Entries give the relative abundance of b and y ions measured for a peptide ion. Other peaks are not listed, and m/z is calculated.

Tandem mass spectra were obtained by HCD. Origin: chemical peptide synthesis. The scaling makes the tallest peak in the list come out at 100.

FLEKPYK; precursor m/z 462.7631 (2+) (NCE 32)
BEGIN PEAKS
407.229 [100] (y3)
664.366 [76] (y5)
777.451 [42] (y6)
389.229 [26] (y6^2)
535.324 [23] (y4)
261.160 [22] (b2)
147.113 [20] (y1)
310.176 [9] (y2)
390.202 [3] (b3)
615.350 [2] (b5)
END PEAKS

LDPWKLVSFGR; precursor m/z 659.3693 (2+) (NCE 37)
BEGIN PEAKS
678.393 [100] (y6)
806.488 [88] (y7)
565.309 [50] (y5)
466.241 [29] (y4)
992.568 [29] (y8)
545.314 [27] (y9^2)
1089.620 [17] (y9)
175.119 [11] (y1)
496.787 [7] (y8^2)
403.748 [6] (y7^2)
229.118 [5] (b2)
326.171 [5] (b3)
379.209 [5] (y3)
602.827 [4] (y10^2)
232.140 [3] (y2)
753.429 [2] (b6)
512.250 [1] (b4)
END PEAKS

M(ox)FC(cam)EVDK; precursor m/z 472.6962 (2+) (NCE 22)
BEGIN PEAKS
650.281 [100] (y5)
797.350 [39] (y6)
262.140 [38] (y2)
295.111 [28] (b2)
490.251 [26] (y4)
147.113 [24] (y1)
361.208 [19] (y3)
683.253 [9] (b5)
584.184 [8] (b4)
455.142 [7] (b3)
325.644 [3] (y5^2)
399.179 [1] (y6^2)
END PEAKS

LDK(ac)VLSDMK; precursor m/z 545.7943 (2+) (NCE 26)
BEGIN PEAKS
593.296 [100] (y5)
692.365 [86] (y6)
399.224 [85] (b3)
862.470 [57] (y7)
977.497 [57] (y8)
278.153 [52] (y2)
480.212 [49] (y4)
431.739 [45] (y7^2)
498.292 [35] (b4)
229.118 [26] (b2)
489.252 [19] (y8^2)
147.113 [12] (y1)
393.180 [12] (y3)
611.376 [12] (b5)
813.435 [7] (b7)
698.408 [2] (b6)
944.476 [1] (b8)
END PEAKS

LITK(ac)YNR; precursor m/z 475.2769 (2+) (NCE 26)
BEGIN PEAKS
723.378 [100] (y5)
362.193 [20] (y5^2)
227.175 [17] (b2)
452.225 [14] (y3)
622.331 [12] (y4)
836.462 [8] (y6)
418.735 [5] (y6^2)
175.119 [3] (y1)
289.162 [3] (y2)
328.223 [2] (b3)
311.669 [1] (y4^2)
END PEAKS

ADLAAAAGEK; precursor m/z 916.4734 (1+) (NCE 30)
BEGIN PEAKS
404.214 [100] (y4)
475.251 [86] (y5)
442.230 [75] (b5)
513.267 [71] (b6)
546.288 [64] (y6)
333.177 [62] (y3)
371.193 [49] (b4)
730.409 [46] (y8)
300.155 [43] (b3)
617.325 [25] (y7)
584.304 [24] (b7)
641.325 [13] (b8)
147.113 [10] (y1)
770.368 [9] (b9)
276.155 [6] (y2)
187.071 [5] (b2)
845.436 [4] (y9)
END PEAKS

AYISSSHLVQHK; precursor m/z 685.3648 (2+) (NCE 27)
BEGIN PEAKS
568.315 [100] (y10^2)
1022.538 [94] (y9)
235.108 [72] (b2)
511.773 [60] (y9^2)
958.499 [39] (b9)
935.506 [38] (y8)
1135.622 [35] (y10)
1086.558 [33] (b10)
859.431 [32] (b8)
624.383 [30] (y5)
284.172 [29] (y2)
348.192 [26] (b3)
511.299 [26] (y4)
612.312 [26] (b11^2)
761.442 [23] (y6)
649.846 [21] (y11^2)
147.113 [20] (y1)
412.230 [20] (y3)
848.474 [18] (y7)
746.347 [15] (b7)
435.224 [13] (b4)
468.257 [12] (y8^2)
END PEAKS

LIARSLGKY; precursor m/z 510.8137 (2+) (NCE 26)
BEGIN PEAKS
794.452 [100] (y7)
711.451 [83] (b7)
420.277 [75] (b8^2)
654.430 [60] (b6)
839.546 [57] (b8)
227.175 [44] (b2)
182.081 [39] (y1)
454.272 [19] (y8^2)
367.198 [17] (y3)
310.176 [16] (y2)
907.536 [16] (y8)
397.730 [13] (y7^2)
723.415 [8] (y6)
541.346 [6] (b5)
567.314 [4] (y5)
298.213 [3] (b3)
END PEAKS

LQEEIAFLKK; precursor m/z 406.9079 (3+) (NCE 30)
BEGIN PEAKS
606.397 [100] (y5)
535.360 [79] (y4)
275.208 [55] (y2)
388.292 [51] (y3)
242.150 [47] (b2)
500.235 [32] (b4)
719.481 [32] (y6)
147.113 [31] (y1)
371.193 [20] (b3)
268.184 [16] (y4^2)
848.524 [16] (y7)
303.702 [13] (y5^2)
360.244 [9] (y6^2)
489.287 [8] (y8^2)
613.319 [6] (b5)
424.766 [5] (y7^2)
684.356 [3] (b6)
977.567 [3] (y8)
194.650 [2] (y3^2)
END PEAKS